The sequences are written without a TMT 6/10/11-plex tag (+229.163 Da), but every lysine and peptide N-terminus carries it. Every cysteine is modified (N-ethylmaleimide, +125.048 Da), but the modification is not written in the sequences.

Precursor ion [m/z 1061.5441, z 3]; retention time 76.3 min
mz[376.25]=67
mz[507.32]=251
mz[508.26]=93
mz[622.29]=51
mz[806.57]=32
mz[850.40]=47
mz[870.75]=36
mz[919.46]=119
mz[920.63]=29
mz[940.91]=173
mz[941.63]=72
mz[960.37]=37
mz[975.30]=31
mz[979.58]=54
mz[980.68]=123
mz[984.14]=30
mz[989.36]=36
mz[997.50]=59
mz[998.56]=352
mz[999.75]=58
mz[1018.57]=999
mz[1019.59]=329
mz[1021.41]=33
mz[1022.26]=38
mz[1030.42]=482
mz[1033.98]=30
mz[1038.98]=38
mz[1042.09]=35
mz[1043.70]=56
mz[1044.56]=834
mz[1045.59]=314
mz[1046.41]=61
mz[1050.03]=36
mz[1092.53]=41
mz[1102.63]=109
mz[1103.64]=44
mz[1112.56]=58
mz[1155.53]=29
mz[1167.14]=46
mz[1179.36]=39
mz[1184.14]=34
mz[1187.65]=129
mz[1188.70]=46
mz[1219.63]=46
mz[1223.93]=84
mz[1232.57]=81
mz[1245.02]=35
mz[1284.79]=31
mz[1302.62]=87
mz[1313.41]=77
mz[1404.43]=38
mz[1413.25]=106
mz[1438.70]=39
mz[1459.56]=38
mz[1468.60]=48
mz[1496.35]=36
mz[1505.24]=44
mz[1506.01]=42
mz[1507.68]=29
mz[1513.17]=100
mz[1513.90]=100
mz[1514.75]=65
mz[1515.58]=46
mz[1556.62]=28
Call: QAEYEELMGQKDDLNSQLQESLR
Confidence: secure, 99%
Not ruled out: none found
Precursor mass error: +4.3 ppm | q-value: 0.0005 | Protein: GRIP1-associated protein 1 (Gripap1, Q8VD04) | Organism: Mus musculus | Precursor neutral mass: 3181.610 Da | Residues whose order the peaks leave open: A2-E3, Y4-E5, G9-D12, L14-N15, L18-R23
Assignments: 850.40 (b5) | 940.91 (b12++) | 960.37 (y8) | 979.58 (b6) | 980.68 (y15++) | 998.56 (b13++) | 1092.53 (b7) | 1102.63 (y17++) | 1155.53 (b16++) | 1167.14 (y18++) | 1187.65 (y10) | 1188.70 (y10 isotope) | 1219.63 (b17++) | 1302.62 (y11) | 1313.41 (y20++) | 1413.25 (y22++)

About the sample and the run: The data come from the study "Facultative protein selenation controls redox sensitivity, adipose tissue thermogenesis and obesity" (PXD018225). The specimen is from Mus musculus. Enzyme: trypsin. The mass spectrometer used was LTQ Orbitrap Velos, with CID as the fragmentation method. The fragment scans are low resolution (about ±0.5 m/z).